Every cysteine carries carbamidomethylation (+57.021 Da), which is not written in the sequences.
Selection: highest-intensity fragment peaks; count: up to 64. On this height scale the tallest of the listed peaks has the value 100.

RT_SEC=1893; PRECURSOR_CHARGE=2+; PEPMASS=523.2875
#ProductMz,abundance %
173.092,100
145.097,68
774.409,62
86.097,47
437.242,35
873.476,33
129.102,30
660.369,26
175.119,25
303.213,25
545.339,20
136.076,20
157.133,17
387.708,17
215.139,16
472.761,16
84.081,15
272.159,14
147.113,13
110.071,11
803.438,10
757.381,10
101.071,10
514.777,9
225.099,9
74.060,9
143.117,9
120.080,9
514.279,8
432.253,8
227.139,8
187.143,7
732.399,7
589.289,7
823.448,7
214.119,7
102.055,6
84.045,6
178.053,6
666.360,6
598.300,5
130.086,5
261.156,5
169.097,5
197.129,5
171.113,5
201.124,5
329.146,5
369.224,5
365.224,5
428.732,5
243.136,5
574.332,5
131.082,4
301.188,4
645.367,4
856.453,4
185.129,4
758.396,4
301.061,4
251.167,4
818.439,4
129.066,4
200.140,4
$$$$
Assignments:
y1	175.119
y2	303.213
y3	432.253
y4	545.339
y5	660.369
y6	774.409
y6(2+)	387.708
y7	873.476
y7(2+)	437.242
y8(2+)	472.761
b2	173.092
b3	272.159
y6-NH3	757.381
y7-NH3	856.453
y7-NH3(2+)	428.732
a1	74.060
a2	145.097
parent-H2O(2+)	514.279
int AV-CO	143.117
int AV	171.113
int VN	214.119
int IE-CO	215.139
int IE	243.136
int VND	329.146
immonium E-H2O	84.045
immonium K-NH3	84.081
immonium L/I	86.097
immonium E	102.055
parent-H2O(2+) isotope	514.777
Putative IDs:
1) TAVNDIEKR, 99%
PTMs: none; Formula: C43H76N14O16; Precursor error: +3.9 ppm; Bonds covered: 8 of 8; Measured neutral mass: 1044.560 Da; Order not fixed by the main ion series: none

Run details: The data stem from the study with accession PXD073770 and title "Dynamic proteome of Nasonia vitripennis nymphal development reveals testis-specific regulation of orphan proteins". Taxon: Nasonia vitripennis. enzyme=trypsin. The instrument in this experiment was Q Exactive HF.